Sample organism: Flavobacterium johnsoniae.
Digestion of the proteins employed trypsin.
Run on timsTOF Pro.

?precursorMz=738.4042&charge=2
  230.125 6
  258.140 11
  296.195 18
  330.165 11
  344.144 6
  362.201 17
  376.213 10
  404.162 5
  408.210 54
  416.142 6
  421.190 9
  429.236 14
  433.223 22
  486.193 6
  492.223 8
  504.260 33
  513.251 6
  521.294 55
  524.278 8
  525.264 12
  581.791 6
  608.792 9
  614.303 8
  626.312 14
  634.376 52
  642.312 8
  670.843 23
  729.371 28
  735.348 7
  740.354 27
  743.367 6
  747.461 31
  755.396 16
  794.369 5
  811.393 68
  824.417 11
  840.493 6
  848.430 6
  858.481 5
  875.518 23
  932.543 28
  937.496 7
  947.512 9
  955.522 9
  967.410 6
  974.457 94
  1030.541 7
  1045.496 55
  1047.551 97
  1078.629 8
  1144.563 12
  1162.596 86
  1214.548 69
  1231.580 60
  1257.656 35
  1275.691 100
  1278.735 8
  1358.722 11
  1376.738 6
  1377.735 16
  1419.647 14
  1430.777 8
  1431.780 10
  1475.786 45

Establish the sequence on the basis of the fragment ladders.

The neutral mass of the precursor (m/z 738.4042, 2+) is 1474.794 Da.

The y-ion series, read from the C-terminus, with a start of 19.018 (water plus a proton):
y? 408.210: +389.192 = an open gap
y? 521.294: +113.084 = L/I
y? 634.376: +113.082 = L/I
y? 747.461: +113.085 = L/I
y? 875.518: +128.057 = Q
y? 932.543: +57.025 = G
y? 1047.551: +115.008 = a mass that would fit D
y? 1162.596: +115.045 = D
y? 1275.691: +113.095 = L/I
y? 1376.738: +101.047 = T
What is left from the last y ion to MH+: 99.06 = V

Reading from the N-terminal end, the b series starts at a proton (1.007):
b? 429.236: +428.229 = an open gap
b? 955.522: +526.286 = an open gap

Putting the steps together: VTLD[115.008]GQLLL[389.192]. This is not a full sequence. L = Leu or Ile.

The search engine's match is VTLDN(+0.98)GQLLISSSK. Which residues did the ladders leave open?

115.008: N(+0.98), 115.027 by calculation
389.192: SSSK, 389.191 by calculation
The whole peptide comes to 1474.788 Da, against 1474.794 measured.

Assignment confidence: 99%
Annotation:
296.195: b3-H2O
330.165: internal-TLD
344.144: internal-LDN(+0.98)
408.210: y4
416.142: internal-DN(+0.98)GQ
429.236: b4
504.260: y5-NH3
521.294: y5
524.278: y10^2
581.791: y11^2
634.376: y6
747.461: y7
824.417: b8-H2O
858.481: y8-NH3
875.518: y8
932.543: y9
937.496: b9-H2O
955.522: b9
1030.541: y10-NH3
1047.551: y10
1144.563: y11-H2O
1162.596: y11
1257.656: y12-H2O
1275.691: y12
1358.722: y13-H2O
1376.738: y13